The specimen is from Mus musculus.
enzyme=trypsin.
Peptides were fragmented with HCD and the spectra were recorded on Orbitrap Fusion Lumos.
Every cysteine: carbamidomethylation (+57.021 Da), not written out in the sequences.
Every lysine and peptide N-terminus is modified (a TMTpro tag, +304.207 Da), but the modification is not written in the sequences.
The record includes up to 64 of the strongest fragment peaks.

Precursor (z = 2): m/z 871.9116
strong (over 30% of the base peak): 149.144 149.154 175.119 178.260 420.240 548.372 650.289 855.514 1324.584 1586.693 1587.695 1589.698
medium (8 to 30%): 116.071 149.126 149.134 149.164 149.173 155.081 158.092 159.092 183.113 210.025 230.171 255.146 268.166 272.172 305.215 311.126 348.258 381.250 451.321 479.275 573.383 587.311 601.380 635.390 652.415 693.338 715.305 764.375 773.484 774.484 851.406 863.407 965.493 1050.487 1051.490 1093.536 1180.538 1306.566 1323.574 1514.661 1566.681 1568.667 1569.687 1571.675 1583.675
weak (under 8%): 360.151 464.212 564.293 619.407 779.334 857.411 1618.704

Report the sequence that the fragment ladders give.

Neutral precursor mass: 1741.809 Da, from m/z 871.9116 at charge 2+.

Starting from water plus a proton (19.018), the y series reads from the C-terminus:
y1 175.119: +156.101 = R
y? 464.212: +289.093 = a gap that may be C(+57.02) + E (this step gives no order)
y? 650.289: +186.077 = W
y? 779.334: +129.045 = E
y? 1050.487: +271.153 = an unread stretch
y? 1323.574: +273.087 = an unread stretch
The whole peptide (MH+) lies 419.24 above the last y ion, matching D with the terminal +304.21

b series read N-terminus first; origin at a proton (1.007):
b1 420.240: +419.233 = D with the terminal +304.21
b3 564.293: +144.053 = a gap that may be G + S (this step gives no order)
b4 693.338: +129.045 = E
b5 764.375: +71.037 = A
b6 851.406: +87.031 = S
b8 1093.536: +242.130 = a gap that may be E + L/I (this step gives no order)

Across the two ladders, b 851.406 to the complement of y 779.334: 113.08 = L/I

Partial sequence: D{144.053}EASLEW{289.093}R. L stands for leucine or isoleucine, which have the same mass.

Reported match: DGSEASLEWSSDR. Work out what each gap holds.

GS accounts for the 144.053 gap (calc. 144.053).
SSD accounts for the 289.093 gap (calc. 289.091).
The whole peptide comes to 1741.808 Da, against 1741.809 measured.

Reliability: very strong, 99%
Peak assignments:
y1-NH3	158.092
immonium W	159.092
y1	175.119
cleaved tag	305.215
y3-NH3	360.151
b1	420.240
y4	464.212
b3	564.293
y5	650.289
b4	693.338
b5	764.375
y6	779.334
b6	851.406
precursor-NH3²⁺	863.407
y9	1050.487
b8	1093.536
y12-NH3	1306.566
y12	1323.574